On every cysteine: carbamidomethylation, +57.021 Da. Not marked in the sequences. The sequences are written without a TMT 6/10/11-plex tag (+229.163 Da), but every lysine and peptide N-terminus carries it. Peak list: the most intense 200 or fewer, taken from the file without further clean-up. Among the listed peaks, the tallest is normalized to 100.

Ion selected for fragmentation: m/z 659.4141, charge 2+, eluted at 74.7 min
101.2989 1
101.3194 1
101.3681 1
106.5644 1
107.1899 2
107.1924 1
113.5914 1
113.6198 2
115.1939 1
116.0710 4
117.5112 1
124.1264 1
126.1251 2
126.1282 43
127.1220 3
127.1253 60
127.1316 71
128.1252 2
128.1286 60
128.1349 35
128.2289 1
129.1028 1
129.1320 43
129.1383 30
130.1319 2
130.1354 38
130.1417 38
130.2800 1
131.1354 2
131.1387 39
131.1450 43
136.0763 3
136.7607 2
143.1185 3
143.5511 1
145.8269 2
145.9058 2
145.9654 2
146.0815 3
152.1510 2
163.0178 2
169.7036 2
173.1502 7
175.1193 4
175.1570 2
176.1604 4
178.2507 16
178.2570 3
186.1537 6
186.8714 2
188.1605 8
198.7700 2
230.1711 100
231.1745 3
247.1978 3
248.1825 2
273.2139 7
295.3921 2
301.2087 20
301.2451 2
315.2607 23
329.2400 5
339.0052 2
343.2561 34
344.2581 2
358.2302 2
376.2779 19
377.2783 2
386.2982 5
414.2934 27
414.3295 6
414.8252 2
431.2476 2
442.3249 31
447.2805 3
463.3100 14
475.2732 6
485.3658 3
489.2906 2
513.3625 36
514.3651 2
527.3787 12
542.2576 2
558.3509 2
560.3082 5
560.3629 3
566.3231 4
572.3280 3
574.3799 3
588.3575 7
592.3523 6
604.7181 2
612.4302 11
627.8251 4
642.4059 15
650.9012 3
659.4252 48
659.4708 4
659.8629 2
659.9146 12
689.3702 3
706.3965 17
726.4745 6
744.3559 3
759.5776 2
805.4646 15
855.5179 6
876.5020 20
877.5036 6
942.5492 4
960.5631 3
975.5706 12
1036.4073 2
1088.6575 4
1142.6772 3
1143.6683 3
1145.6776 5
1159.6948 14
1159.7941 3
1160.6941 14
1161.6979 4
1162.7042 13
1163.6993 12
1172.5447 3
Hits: {"LVAVNESK": "99%"}
Chemical formula: C53[13C]8H106N12[15N]2O17
Monoisotopic mass: 1316.8069 Da
Precursor error: +5.1 ppm
Bonds covered: 7 of 7
Source protein: Transcriptional regulator, LysR family (Dhaf_4911, B8G0G9)
Protein positions: 9-16
Neutral mass: 1316.814 Da
Termini: one end was not made by the enzyme
Ions assigned:
126.1251 → tag reporter
126.1282 → tag reporter
127.1220 → tag reporter
127.1253 → tag reporter
127.1316 → tag reporter
128.1252 → tag reporter
128.1286 → tag reporter
128.1349 → tag reporter
129.1320 → tag reporter
129.1383 → tag reporter
130.1319 → tag reporter
130.1354 → tag reporter
130.1417 → tag reporter
131.1354 → tag reporter
131.1387 → tag reporter
131.1450 → tag reporter
230.1711 → cleaved tag
231.1745 → cleaved tag 13C
315.2607 → a1
343.2561 → b1
344.2581 → b1 13C
376.2779 → y1
377.2783 → y1 13C
414.3295 → a2
442.3249 → b2
463.3100 → y2
485.3658 → a3
513.3625 → b3
514.3651 → b3 13C
592.3523 → y3
612.4302 → b4
650.9012 → parent-NH3^2+
689.3702 → y4-NH3
706.3965 → y4
726.4745 → b5
805.4646 → y5
855.5179 → b6
876.5020 → y6
877.5036 → y6 13C
942.5492 → b7
975.5706 → y7

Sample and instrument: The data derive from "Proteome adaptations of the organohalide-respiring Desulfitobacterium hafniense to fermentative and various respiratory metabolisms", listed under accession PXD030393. The sample is from Desulfitobacterium hafniense DCB-2. Protease for the digest: trypsin. Spectra from Orbitrap Fusion Lumos, fragmentation method HCD.